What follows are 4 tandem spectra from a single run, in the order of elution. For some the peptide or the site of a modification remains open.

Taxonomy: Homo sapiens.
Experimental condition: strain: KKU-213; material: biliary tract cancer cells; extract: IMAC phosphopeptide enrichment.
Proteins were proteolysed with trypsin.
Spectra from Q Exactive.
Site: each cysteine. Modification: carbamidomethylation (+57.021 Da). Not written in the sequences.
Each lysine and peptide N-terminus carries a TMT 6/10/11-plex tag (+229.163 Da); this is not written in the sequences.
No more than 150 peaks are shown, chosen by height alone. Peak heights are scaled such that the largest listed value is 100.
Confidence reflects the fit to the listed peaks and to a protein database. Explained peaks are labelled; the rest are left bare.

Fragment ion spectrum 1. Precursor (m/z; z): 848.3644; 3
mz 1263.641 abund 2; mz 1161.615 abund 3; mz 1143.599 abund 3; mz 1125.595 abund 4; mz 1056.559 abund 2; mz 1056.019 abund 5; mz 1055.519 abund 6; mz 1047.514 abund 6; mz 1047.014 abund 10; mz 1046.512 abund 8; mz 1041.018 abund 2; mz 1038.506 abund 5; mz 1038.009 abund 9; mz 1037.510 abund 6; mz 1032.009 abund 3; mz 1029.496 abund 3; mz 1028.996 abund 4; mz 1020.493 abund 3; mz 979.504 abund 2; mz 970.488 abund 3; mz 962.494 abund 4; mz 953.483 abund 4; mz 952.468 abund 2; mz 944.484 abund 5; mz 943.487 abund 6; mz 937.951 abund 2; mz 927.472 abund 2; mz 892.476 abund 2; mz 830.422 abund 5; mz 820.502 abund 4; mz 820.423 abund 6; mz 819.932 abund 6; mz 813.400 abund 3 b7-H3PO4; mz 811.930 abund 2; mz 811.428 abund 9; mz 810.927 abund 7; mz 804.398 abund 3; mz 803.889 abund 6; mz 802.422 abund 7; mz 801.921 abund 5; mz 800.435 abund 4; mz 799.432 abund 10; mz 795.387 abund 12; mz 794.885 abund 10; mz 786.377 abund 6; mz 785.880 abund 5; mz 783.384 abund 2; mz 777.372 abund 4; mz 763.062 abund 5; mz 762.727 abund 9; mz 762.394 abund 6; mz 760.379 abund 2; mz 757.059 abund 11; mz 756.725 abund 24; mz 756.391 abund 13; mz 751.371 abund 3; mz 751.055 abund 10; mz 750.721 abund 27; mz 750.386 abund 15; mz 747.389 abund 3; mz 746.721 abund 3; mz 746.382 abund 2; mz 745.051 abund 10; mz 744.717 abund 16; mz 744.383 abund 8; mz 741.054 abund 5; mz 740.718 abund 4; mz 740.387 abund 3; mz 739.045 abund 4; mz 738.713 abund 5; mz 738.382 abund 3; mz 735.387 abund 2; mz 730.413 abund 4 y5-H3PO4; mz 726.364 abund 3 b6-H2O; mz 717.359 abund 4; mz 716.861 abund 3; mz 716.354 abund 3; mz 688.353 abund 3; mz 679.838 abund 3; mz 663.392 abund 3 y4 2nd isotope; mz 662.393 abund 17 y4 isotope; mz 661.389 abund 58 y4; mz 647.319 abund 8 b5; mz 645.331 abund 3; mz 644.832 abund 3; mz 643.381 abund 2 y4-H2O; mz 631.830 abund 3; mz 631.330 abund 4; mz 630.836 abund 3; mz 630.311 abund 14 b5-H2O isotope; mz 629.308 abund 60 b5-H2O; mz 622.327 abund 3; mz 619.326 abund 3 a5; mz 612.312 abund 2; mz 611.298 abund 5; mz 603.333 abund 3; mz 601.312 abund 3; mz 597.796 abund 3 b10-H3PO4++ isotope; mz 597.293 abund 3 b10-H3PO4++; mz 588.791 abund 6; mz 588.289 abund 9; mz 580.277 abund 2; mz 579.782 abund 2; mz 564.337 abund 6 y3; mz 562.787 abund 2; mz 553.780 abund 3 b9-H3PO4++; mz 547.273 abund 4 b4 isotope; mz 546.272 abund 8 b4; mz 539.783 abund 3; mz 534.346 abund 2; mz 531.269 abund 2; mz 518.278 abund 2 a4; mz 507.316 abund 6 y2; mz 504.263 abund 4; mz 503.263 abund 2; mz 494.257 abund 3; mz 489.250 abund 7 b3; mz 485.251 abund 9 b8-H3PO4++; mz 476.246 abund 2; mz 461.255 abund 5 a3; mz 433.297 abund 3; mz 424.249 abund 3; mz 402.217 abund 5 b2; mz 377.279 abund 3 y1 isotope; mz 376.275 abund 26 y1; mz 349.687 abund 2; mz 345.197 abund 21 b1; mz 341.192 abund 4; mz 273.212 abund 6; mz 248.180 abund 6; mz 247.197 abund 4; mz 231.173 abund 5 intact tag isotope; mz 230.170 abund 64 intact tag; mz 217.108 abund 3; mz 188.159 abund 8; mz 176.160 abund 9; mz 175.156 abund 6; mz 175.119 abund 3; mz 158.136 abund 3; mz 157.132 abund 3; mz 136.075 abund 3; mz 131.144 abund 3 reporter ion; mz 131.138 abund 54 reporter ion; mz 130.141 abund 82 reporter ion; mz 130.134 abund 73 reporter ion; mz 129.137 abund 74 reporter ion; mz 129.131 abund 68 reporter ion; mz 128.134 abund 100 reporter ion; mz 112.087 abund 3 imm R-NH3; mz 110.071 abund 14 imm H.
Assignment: DGSGTPS[Phospho]RHSLSGS[Phospho]S[Phospho]PGMK
Assignment confidence: tentative
Other candidates: DGSGTPS[Phospho]RHSLS[Phospho]GSS[Phospho]PGMK (doubtful)
The fragments leave the site open.

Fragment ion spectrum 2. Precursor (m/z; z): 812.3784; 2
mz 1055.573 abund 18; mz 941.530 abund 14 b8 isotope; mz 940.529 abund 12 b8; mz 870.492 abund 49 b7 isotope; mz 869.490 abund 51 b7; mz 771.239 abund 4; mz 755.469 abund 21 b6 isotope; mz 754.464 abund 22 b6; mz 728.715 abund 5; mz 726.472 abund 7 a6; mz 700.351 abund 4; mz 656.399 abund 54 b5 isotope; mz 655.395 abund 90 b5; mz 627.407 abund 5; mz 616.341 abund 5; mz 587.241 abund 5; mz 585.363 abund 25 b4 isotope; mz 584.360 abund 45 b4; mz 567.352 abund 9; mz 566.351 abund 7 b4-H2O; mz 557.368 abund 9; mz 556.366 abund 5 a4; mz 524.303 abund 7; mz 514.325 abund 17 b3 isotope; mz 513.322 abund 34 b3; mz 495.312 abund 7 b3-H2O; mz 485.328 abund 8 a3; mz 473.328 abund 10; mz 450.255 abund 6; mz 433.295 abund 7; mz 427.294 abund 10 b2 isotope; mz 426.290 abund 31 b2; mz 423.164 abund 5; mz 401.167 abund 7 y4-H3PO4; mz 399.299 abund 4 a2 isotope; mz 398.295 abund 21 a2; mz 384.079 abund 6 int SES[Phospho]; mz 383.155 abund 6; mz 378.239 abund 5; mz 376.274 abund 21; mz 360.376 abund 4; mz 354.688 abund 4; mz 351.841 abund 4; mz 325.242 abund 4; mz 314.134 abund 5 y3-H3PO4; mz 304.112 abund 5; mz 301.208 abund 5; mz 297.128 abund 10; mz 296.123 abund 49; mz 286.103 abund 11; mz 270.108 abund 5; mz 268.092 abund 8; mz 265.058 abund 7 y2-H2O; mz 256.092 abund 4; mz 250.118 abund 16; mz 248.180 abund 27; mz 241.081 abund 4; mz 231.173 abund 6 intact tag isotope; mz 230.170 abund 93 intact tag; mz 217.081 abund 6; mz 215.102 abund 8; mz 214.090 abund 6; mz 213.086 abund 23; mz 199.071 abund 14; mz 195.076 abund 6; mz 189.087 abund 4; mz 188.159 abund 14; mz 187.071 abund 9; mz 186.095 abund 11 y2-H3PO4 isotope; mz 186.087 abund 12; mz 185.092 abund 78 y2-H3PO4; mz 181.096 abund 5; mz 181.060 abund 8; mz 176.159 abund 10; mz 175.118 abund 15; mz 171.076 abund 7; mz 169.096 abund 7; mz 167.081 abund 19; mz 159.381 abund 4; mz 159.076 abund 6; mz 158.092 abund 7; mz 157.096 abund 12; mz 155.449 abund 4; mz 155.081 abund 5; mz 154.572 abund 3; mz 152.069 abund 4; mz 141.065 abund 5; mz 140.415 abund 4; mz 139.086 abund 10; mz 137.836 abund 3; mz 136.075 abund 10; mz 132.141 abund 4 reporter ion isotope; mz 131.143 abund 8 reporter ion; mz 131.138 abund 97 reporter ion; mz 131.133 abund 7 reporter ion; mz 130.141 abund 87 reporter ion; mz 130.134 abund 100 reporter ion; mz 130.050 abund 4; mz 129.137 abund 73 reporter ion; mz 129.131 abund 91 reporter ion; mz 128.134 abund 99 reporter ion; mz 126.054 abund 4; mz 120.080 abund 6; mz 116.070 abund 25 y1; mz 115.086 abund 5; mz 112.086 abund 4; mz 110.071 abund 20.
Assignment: PVSAAVDANASES[Phospho]P
Assignment confidence: fairly confident
Molecular formula: C62[13C]4H108N16[15N]O28P
Theoretical neutral mass: 1622.7392 Da
Source protein: Golgi reassembly-stacking protein 2 (GORASP2, Q9H8Y8)
Protein's organism: Homo sapiens

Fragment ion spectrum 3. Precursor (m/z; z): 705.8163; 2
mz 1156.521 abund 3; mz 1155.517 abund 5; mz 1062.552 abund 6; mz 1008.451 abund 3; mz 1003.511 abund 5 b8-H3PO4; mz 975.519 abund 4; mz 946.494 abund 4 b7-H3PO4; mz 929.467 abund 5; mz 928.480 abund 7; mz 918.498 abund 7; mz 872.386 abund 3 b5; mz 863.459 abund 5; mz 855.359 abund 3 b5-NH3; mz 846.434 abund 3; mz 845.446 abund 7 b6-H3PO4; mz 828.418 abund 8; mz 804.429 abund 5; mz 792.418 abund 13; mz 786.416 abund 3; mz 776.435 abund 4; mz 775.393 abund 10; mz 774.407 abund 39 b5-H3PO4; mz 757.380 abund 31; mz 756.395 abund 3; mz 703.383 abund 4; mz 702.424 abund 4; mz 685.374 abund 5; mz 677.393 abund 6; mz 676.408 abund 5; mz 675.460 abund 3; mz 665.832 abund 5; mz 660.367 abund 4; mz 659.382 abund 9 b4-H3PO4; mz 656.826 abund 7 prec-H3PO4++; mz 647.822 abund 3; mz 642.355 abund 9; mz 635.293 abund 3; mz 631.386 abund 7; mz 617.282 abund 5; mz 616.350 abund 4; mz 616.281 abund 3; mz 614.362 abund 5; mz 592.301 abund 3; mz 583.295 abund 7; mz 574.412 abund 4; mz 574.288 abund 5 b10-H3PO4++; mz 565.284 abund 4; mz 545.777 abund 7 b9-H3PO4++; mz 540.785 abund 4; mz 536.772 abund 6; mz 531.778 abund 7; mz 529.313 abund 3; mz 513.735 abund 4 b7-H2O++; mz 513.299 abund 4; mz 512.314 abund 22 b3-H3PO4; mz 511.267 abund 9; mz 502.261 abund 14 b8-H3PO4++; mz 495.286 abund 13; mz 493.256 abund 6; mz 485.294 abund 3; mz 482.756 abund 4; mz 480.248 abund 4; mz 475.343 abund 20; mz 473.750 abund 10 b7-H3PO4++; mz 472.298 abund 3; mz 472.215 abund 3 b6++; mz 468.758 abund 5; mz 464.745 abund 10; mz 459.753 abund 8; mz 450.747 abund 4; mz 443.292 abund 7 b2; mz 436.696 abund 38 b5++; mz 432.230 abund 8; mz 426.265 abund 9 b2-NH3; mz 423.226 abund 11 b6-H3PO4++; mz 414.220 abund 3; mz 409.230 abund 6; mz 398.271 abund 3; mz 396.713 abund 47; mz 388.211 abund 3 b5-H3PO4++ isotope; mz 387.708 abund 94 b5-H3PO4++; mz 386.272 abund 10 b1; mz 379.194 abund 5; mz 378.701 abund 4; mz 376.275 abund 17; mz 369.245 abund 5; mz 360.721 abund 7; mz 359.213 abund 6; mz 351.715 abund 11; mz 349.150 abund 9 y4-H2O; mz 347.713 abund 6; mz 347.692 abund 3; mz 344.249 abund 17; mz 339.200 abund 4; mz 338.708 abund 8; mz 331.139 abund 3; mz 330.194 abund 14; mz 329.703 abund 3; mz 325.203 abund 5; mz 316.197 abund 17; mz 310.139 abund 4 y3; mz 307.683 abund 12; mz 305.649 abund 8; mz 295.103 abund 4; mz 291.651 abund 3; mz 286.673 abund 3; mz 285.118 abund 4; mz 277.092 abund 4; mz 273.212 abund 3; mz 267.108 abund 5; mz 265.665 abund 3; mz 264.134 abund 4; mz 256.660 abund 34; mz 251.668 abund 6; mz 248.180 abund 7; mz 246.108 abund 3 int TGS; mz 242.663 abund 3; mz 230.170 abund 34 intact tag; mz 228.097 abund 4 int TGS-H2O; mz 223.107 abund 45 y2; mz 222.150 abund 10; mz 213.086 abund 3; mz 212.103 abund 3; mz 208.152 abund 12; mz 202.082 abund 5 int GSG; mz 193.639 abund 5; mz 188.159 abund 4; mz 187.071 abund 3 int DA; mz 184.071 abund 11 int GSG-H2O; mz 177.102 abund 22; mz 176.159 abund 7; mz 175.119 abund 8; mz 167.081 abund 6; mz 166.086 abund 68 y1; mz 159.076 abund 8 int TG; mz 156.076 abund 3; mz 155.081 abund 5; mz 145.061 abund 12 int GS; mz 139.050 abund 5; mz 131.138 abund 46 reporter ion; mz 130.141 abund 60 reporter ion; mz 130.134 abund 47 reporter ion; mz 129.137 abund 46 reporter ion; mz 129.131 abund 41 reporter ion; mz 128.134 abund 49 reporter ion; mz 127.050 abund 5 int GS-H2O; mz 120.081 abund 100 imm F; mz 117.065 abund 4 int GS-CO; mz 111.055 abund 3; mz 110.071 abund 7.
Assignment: RGS[Phospho]FDATGSGF
Assignment confidence: fairly confident
Other candidates: RGSFDAT[Phospho]GSGF (doubtful)
The fragments leave the site open.
Molecular formula: C55[13C]4H89N15[15N]O22P
Theoretical neutral mass: 1409.6179 Da
Source protein: Plectin (PLEC, Q15149)
Protein's organism: Homo sapiens
Cleavage: one end was not made by the enzyme

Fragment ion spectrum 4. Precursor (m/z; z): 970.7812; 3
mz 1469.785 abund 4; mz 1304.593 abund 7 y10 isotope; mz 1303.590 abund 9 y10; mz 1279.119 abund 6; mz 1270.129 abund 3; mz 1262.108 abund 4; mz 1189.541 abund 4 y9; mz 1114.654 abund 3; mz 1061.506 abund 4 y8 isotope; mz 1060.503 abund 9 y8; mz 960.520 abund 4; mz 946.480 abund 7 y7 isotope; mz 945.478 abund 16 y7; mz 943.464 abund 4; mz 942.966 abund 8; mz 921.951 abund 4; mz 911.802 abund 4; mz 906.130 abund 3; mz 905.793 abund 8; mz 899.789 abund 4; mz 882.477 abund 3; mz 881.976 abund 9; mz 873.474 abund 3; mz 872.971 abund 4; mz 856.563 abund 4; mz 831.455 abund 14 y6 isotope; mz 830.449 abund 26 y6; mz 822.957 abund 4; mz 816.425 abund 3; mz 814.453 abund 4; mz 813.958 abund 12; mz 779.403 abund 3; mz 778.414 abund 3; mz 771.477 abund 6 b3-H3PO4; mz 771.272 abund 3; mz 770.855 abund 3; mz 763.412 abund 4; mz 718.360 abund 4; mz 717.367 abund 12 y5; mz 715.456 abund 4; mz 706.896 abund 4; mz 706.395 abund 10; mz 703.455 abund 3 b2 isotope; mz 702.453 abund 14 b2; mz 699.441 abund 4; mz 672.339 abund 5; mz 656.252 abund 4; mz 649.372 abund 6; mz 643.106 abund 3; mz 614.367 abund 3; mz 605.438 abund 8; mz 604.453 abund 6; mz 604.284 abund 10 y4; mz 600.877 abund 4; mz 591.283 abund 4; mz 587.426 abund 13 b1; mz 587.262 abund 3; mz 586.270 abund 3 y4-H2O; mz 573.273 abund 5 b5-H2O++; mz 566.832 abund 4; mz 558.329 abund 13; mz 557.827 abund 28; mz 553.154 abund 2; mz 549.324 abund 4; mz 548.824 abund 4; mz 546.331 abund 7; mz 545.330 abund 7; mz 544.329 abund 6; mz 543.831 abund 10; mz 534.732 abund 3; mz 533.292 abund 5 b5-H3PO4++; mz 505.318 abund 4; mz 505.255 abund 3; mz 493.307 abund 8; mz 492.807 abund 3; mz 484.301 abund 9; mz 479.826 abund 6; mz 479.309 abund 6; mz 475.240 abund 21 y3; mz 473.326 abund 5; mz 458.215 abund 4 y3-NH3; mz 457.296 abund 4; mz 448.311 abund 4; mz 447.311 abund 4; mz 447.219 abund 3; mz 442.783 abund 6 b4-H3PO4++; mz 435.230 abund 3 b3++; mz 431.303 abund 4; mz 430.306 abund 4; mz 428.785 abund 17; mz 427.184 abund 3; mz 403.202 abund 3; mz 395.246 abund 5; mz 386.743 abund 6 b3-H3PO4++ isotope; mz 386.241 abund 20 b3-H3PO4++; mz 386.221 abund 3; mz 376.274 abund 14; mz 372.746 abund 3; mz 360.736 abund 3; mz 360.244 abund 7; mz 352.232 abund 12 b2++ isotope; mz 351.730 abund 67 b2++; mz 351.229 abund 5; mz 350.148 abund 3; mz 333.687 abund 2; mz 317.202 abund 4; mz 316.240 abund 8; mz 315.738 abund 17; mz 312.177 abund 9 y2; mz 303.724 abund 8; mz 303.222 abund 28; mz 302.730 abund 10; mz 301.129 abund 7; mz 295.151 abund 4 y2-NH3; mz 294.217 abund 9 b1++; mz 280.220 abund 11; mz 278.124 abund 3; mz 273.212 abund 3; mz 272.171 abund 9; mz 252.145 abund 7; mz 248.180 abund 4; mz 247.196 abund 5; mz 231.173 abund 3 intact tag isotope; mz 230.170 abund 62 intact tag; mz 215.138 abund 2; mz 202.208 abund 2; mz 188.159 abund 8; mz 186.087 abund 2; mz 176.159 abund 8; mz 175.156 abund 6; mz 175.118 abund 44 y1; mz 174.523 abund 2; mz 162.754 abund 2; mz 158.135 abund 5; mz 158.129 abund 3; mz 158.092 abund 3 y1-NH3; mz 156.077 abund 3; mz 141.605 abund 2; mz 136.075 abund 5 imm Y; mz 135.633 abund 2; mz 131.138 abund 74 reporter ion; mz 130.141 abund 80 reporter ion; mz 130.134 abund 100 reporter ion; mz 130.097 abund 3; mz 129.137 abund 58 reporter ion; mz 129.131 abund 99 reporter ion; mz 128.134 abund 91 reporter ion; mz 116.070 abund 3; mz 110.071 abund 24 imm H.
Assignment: KN[Deamidated]S[Phospho]IT[Phospho]EISDNEDDLLEYHR
Assignment confidence: fairly confident
Molecular formula: C112[13C]8H192N28[15N]2O49P2
Theoretical neutral mass: 2909.3139 Da
Source protein: Pleckstrin homology-like domain family B member 1 (PHLDB1, Q86UU1)
Protein's organism: Homo sapiens